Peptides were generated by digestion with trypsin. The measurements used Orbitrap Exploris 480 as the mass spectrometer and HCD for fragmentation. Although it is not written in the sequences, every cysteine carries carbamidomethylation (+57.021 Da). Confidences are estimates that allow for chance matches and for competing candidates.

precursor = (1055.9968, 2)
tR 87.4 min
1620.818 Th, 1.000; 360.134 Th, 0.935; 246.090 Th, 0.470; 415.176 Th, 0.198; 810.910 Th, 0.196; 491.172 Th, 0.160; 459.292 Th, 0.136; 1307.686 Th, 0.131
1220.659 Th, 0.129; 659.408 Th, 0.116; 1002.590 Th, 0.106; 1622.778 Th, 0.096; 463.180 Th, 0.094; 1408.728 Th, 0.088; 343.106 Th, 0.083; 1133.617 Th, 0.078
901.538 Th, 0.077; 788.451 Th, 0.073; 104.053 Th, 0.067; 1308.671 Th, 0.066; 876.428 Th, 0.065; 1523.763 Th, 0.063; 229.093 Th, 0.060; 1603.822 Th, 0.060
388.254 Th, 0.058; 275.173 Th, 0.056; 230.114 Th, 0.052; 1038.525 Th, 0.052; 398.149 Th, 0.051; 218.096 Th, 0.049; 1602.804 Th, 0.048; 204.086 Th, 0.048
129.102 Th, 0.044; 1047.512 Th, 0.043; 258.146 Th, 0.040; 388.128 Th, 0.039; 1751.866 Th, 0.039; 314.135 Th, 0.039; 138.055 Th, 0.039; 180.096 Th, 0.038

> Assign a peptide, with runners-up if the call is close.
* MNNMPDTSSMTLESIALQK | 99%

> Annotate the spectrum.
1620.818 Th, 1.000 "y15"; 360.134 Th, 0.935 "b3"; 246.090 Th, 0.470 "b2"; 415.176 Th, 0.198 "n/a"; 810.910 Th, 0.196 "y15++"; 491.172 Th, 0.160 "b4"; 459.292 Th, 0.136 "y4"; 1307.686 Th, 0.131 "y12"
1220.659 Th, 0.129 "y11"; 659.408 Th, 0.116 "y6"; 1002.590 Th, 0.106 "y9"; 1622.778 Th, 0.096 "n/a"; 463.180 Th, 0.094 "a4"; 1408.728 Th, 0.088 "y13"; 343.106 Th, 0.083 "b3-NH3"; 1133.617 Th, 0.078 "y10"
901.538 Th, 0.077 "y8"; 788.451 Th, 0.073 "y7"; 104.053 Th, 0.067 "immonium M"; 1308.671 Th, 0.066 "n/a"; 876.428 Th, 0.065 "y16++"; 1523.763 Th, 0.063 "y14"; 229.093 Th, 0.060 "NN internal"; 1603.822 Th, 0.060 "n/a"
388.254 Th, 0.058 "y3"; 275.173 Th, 0.056 "y2"; 230.114 Th, 0.052 "n/a"; 1038.525 Th, 0.052 "n/a"; 398.149 Th, 0.051 "n/a"; 218.096 Th, 0.049 "a2"; 1602.804 Th, 0.048 "y15-H2O"; 204.086 Th, 0.048 "n/a"
129.102 Th, 0.044 "y1-H2O"; 1047.512 Th, 0.043 "n/a"; 258.146 Th, 0.040 "y2-NH3"; 388.128 Th, 0.039 "n/a"; 1751.866 Th, 0.039 "y16"; 314.135 Th, 0.039 "PDT internal"; 138.055 Th, 0.039 "n/a"; 180.096 Th, 0.038 "n/a"

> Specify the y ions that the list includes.
y2, y3, y4, y6, y7, y8, y9, y10, y11, y12, y13, y14, y15 and y16.

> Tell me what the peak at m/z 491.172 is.
The peak at m/z 491.172 is assigned to b4, which represents the first 4 residues (MNNM), charge 1+.

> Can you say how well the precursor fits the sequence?
Calculated m/z: 1055.9945; error: +2.2 ppm.